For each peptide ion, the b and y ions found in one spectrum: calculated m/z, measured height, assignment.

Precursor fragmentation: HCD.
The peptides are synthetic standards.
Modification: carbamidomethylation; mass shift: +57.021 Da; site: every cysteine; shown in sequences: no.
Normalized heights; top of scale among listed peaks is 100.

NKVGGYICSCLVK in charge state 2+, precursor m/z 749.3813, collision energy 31
147.113 [9] y1; 243.145 [55] b2; 246.181 [8] y2; 342.214 [50] b3; 606.328 [8] y5; 619.320 [8] b6; 692.360 [8] y12++; 766.359 [17] y6; 879.443 [16] y7; 1042.506 [6] y8
1099.527 [17] y9; 1156.549 [100] y10; 1255.617 [66] y11

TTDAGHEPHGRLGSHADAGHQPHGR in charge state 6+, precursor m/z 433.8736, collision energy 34
175.119 [3] y1; 185.103 [5] y3++; 203.103 [4] b2; 232.140 [14] y2; 233.630 [22] y4++; 349.169 [3] y10+++; 366.188 [8] y6++; 369.199 [16] y3; 394.699 [5] y7++; 430.218 [13] y8++
466.252 [100] y4; 487.731 [10] y9++; 523.250 [6] y10++; 551.609 [4] y16+++; 594.311 [15] y5; 597.295 [6] y17+++; 629.646 [7] y18+++; 788.391 [3] y7

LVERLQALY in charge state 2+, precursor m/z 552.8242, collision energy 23
182.081 [88] y1; 213.160 [12] b2; 295.165 [21] y2; 366.202 [14] y3; 405.745 [55] b7++; 462.287 [49] b8++; 498.303 [4] b4; 611.388 [7] b5; 739.446 [28] b6; 810.483 [100] b7
892.489 [31] y7; 923.567 [79] b8; 991.557 [4] y8